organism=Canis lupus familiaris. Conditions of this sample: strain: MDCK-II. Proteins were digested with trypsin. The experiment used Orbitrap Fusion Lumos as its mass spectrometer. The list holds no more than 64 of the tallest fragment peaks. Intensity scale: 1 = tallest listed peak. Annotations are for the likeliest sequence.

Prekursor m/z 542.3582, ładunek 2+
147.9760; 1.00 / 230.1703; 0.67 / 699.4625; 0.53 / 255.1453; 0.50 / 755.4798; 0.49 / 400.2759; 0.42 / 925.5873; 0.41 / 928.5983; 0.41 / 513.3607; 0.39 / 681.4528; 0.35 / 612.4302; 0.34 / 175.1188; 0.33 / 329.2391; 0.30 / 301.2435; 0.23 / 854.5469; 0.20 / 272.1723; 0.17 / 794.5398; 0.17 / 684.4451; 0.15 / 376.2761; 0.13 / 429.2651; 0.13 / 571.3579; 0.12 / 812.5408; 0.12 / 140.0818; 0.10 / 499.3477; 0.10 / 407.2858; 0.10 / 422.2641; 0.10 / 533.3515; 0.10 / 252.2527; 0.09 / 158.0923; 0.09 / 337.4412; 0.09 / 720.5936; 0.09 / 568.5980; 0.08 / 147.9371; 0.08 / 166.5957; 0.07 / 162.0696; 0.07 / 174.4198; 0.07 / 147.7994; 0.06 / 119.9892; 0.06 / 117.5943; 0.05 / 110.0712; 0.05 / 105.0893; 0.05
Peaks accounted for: y1 +R 175.1188; y2 +P 272.1723; y5 +VIS 571.3579; y6 +L 684.4451; b2 +(tmt)-GL 400.2759; b3 +L 513.3607; b4 +V 612.4302; b6 +IS 812.5408; y1-NH3 158.0923; y2-NH3 255.1453; b6-H2O 794.5398; prec-H2O 2+ 533.3515; tag ion 230.1703
Leading candidate: (tmt)-GLLVISPR [probable] or (tmt)-GLLVSIPR [unlikely]
These differ by one swap of neighbours.
Calculated monoisotopic mass: 1082.7015 Da
Error: +0.3 ppm
Bond coverage: 5 of 7
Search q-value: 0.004
Precursor neutral mass: 1082.702 Da
Stretches of unproven order: G1-L2, I5-S6